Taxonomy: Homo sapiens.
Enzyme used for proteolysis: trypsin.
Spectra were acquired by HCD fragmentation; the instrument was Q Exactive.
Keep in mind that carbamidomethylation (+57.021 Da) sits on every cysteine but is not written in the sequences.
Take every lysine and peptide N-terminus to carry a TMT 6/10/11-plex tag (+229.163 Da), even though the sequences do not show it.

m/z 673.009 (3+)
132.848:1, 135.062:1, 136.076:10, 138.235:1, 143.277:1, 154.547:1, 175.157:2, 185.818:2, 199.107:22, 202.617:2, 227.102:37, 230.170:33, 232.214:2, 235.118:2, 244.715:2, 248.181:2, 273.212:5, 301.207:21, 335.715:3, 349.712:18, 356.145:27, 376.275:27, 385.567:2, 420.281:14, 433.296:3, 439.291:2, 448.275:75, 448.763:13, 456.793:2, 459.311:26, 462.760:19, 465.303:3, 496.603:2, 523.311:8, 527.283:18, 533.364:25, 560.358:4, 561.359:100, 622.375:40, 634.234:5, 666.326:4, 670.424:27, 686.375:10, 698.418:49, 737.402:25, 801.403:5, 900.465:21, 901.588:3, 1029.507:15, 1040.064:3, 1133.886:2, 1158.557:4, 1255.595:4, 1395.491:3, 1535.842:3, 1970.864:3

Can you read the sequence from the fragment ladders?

The precursor m/z of 673.009 at charge 3+ translates to a neutral mass of 2016.005 Da.

Beginning at water plus a proton (19.018), read the y ions from the C-terminus:
y1 376.275: +357.257 = K(+229.16)
y2 523.311: +147.036 = M(+15.99)
y3 686.375: +163.064 = Y
y4 801.403: +115.028 = D
Delta mass, final y ion to intact peptide (MH+): 1215.61 = a stretch of undetermined residues

b ions, from the N-terminus, starting at a proton (1.007):
b1 301.207: +300.200 = A with the terminal +229.16
b2 448.275: +147.068 = F
b3 561.359: +113.084 = L/I
b4 698.418: +137.059 = H

Joining the ladders at b 698.418 and y 801.403: 518.20 = a stretch of undetermined residues

What the steps support is AFLH[518.20]DYM(+15.99)K; they leave the rest open. L = Leu or Ile.

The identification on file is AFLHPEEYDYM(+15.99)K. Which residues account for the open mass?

The gap of 518.20 is PEEY, calculated 518.201.
The whole peptide comes to 2016.007 Da, against 2016.005 measured.

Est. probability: 99%
Annotation:
561.359 → b3
448.275 → b2
698.418 → b4
622.375 → y3-64
227.102 → PE internal
230.170 → whole tag
670.424 → a4
376.275 → y1
356.145 → PEE internal
459.311 → y2-64
533.364 → a3
737.402 → y4-64
199.107 → PE-28 internal
900.465 → y5-64
301.207 → b1
462.760 → b6(2+)
527.283 → b7(2+)
349.712 → b4(2+)
1029.507 → y6-64
420.281 → a2
686.375 → y3
136.076 → immonium Y
523.311 → y2
273.212 → a1
801.403 → y4
634.234 → PEEYD internal
1255.595 → y8-64
1158.557 → y7-64
666.326 → b9(2+)
235.118 → HP internal